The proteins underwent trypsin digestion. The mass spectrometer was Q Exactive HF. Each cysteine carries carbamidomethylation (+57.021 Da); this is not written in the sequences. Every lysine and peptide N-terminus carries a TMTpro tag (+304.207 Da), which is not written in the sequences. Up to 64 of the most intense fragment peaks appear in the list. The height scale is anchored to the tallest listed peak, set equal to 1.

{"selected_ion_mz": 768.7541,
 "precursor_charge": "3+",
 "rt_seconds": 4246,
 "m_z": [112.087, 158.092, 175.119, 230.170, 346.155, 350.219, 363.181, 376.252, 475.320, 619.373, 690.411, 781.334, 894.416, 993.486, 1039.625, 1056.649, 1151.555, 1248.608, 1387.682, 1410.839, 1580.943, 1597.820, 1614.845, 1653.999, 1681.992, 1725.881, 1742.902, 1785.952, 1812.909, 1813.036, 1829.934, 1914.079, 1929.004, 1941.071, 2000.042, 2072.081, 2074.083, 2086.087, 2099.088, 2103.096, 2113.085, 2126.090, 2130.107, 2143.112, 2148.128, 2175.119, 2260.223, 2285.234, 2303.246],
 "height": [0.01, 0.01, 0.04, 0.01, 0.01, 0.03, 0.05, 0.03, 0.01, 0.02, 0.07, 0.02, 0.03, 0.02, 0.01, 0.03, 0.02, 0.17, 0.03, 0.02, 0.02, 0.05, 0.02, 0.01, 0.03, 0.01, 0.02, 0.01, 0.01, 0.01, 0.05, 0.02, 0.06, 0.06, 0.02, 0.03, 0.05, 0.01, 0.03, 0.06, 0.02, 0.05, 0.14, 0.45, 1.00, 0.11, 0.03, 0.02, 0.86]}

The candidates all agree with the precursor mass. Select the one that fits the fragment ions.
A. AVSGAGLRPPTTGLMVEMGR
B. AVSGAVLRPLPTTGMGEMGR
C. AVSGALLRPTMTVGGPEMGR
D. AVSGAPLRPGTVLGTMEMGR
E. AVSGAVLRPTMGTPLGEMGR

Answer: D
Looking at matched b and y ions, we get 13 for A, 12 for B, 12 for C, 20 for D and 12 for E.

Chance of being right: 99%
Ion assignments:
  1248.61 y12
  690.41 b5
  1929.00 y19
  1597.82 y15-NH3
  1829.93 y18
  363.18 y3
  175.12 y1
  1056.65 b8
  376.25 b1
  1681.99 b15
  1387.68 y13-NH3
  894.42 y8
  781.33 y7
  619.37 b4
  1410.84 b12
  1614.85 y15
  1742.90 y17
  1580.94 b14
  993.49 y9
  1151.56 y11
  112.09 immonium R-NH3
  158.09 y1-NH3
  1812.91 y18-NH3
  475.32 b2
  1039.63 b8-NH3
  346.16 y3-NH3
  1813.04 b16
  1654.00 a15
  1725.88 y17-NH3